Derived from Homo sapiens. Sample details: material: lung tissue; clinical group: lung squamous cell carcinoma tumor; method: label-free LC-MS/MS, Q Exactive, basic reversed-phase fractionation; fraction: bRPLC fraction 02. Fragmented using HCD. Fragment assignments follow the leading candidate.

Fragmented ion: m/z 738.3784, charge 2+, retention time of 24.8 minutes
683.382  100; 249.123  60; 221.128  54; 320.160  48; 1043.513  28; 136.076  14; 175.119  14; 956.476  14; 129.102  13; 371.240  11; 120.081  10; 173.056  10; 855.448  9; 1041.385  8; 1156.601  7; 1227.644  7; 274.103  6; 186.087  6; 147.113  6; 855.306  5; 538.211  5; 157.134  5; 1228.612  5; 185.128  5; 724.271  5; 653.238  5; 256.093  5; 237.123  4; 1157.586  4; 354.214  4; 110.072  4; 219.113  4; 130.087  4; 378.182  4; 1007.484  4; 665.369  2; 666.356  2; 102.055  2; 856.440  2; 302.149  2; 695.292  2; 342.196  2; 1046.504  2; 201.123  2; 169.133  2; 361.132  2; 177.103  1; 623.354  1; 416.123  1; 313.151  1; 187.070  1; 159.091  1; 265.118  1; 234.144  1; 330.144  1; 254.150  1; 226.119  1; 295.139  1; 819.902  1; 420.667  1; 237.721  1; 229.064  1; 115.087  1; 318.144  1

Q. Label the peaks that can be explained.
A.
ion	m/z
y1 +R	175.119
y3 +PV	371.240
y6 +PSQ	683.382
y9 +TGD	956.476
y10 +S	1043.513
y11 +L	1156.601
y12 +A	1227.644
b2 +TF	249.123
b3 +A	320.160
y3-NH3	354.214
y6-H2O	665.369
y6-NH3	666.356
b3-H2O	302.149
a2	221.128
internal AL-CO	157.134
internal GD	173.056
internal AL	185.128
internal LS	201.123
internal FA	219.113
internal QP	226.119
internal TGD-H2O	256.093
internal TGD	274.103
internal PSQ-H2O	295.139
internal PSQ	313.151
imm F	120.081

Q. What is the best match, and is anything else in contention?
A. TFALSTGDPSQPVR [almost certain]